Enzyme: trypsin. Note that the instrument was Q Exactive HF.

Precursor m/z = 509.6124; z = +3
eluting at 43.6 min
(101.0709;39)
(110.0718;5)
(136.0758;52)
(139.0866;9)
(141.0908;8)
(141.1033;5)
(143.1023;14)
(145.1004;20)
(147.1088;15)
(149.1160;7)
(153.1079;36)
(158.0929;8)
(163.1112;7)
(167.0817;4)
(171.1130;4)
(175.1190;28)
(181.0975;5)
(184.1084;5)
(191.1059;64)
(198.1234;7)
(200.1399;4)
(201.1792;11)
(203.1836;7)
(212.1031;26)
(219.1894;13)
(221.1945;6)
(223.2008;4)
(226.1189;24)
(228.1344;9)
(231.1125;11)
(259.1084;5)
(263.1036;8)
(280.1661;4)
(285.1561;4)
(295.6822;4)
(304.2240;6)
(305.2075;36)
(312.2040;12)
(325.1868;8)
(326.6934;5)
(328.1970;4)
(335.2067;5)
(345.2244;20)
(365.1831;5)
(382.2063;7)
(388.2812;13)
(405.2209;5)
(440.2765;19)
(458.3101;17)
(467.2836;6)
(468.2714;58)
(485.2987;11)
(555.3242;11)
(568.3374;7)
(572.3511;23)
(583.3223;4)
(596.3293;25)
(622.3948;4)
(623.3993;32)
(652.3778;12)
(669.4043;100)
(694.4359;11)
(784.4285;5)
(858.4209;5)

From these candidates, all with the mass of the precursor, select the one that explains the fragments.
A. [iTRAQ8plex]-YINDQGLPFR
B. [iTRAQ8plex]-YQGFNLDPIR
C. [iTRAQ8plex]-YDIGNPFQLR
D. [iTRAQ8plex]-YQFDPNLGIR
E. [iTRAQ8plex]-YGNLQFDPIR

Best fit: D

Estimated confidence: 99%
Matched peaks: 101.0709 immonium Q, 136.0758 immonium Y, 158.0929 y1-NH3, 171.1130 int LG, 175.1190 y1, 184.1084 int PN-CO, 200.1399 int NL-CO, 212.1031 int PN, 228.1344 int NL, 263.1036 int FD, 285.1561 int NLG, 325.1868 int PNL, 326.6934 y6-NH3++, 328.1970 y3-NH3, 335.2067 y6++, 345.2244 y3, 382.2063 int PNLG, 440.2765 a1, 458.3101 y4, 468.2714 b1, 555.3242 y5-NH3, 568.3374 a2, 572.3511 y5, 596.3293 b2, 652.3778 y6-NH3, 669.4043 y6, 784.4285 y7, 858.4209 b4